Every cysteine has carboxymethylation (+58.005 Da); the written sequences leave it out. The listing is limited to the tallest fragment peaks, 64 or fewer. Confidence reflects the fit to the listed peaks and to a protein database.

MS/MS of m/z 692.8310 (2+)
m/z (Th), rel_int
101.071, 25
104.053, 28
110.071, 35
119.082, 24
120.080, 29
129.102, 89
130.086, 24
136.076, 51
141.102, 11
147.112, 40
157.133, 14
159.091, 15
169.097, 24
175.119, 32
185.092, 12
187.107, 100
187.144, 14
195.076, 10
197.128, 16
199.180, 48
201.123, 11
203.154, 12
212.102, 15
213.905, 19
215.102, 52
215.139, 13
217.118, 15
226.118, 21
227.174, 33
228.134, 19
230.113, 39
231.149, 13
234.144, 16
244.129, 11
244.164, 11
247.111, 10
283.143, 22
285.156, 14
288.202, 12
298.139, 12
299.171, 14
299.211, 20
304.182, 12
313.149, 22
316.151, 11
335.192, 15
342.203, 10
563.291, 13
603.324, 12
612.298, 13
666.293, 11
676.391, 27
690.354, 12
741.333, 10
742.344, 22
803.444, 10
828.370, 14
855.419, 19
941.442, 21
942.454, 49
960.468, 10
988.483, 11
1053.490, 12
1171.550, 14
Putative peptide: DVTQSLENYTSK
P(correct): 0.98
Molecular formula: C58H93N15O24
Calculated mass: 1383.6518 Da
Protein: Trafficking protein particle complex subunit 9 (TRAPPC9, A0A5F4WHT7)
Organism: Callithrix jacchus
Labelled peaks: 101.071 -> immonium Q; 129.102 -> y1-H2O; 130.086 -> y1-NH3; 136.076 -> immonium Y; 147.112 -> y1; 187.107 -> a2; 215.102 -> b2; 217.118 -> y2-NH3; 234.144 -> y2; 298.139 -> b3-H2O; 316.151 -> b3; 335.192 -> y3; 612.298 -> y5; 741.333 -> y6

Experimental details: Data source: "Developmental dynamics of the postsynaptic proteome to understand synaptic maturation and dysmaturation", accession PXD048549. Organisms in this study: Callithrix jacchus and Mus musculus. Conditions of this sample: health: normal; time: adult; extract: postsynaptic density fraction. The sample was digested using trypsin. The instrument was Q Exactive HF-X, and the fragmentation method was HCD.